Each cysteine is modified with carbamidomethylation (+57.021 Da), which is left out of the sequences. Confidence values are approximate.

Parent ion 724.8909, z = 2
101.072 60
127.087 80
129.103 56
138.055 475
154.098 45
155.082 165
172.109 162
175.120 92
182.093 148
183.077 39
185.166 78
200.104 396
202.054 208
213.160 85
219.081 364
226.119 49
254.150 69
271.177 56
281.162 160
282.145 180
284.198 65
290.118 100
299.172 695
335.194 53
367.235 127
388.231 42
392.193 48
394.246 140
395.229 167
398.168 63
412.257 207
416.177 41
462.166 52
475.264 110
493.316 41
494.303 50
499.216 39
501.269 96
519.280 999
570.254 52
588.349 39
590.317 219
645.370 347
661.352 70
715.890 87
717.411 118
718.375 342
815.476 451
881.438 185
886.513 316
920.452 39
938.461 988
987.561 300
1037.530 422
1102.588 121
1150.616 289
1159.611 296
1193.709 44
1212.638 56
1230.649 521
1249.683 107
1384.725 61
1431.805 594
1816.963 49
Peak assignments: 335.194 (y3 +STK), 519.280 (y5 +PS), 590.317 (y6 +A), 661.352 (y7 +A), 718.375 (y8 +G), 881.438 (y9 +Y), 938.461 (y10 +G), 1037.530 (y11 +V), 1150.616 (y12 +L), 1249.683 (y13 +V), 200.104 (b2 +QA), 299.172 (b3 +V), 412.257 (b4 +L), 129.103 (y1-18), 501.269 (y5-18), 920.452 (y10-18), 182.093 (b2-18), 183.077 (b2-17), 281.162 (b3-18), 282.145 (b3-17), 394.246 (b4-18), 395.229 (b4-17), 493.316 (b5-18), 494.303 (b5-17), 101.072 (a1), 172.109 (a2), 271.177 (a3), 715.890 (precursor-18^2), 185.166 (internal VL-28), 213.160 (internal VL), 284.198 (internal AVL)
ID: QAVLVGYGAAPSSTK
Assignment confidence: confident
Molecular formula: C64H105N17O21
Precursor mass error: +0.1 ppm
Cleavages seen: 10 of 14
Organism: Streptomyces rimosus
Precursor neutral mass: 1447.767 Da
Order taken from the database: Q1-A2, P11-S12, S13-K15

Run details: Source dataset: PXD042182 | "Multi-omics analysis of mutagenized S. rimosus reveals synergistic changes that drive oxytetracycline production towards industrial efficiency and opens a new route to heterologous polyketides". The sample comes from Streptomyces rimosus subsp. rimosus. Conditions of this sample: material: cells. Cleavage enzyme: trypsin. The measurements were made on Q Exactive HF. Peaks come from MaxQuant's processed lists, in which most multiply charged fragments are given as 1+.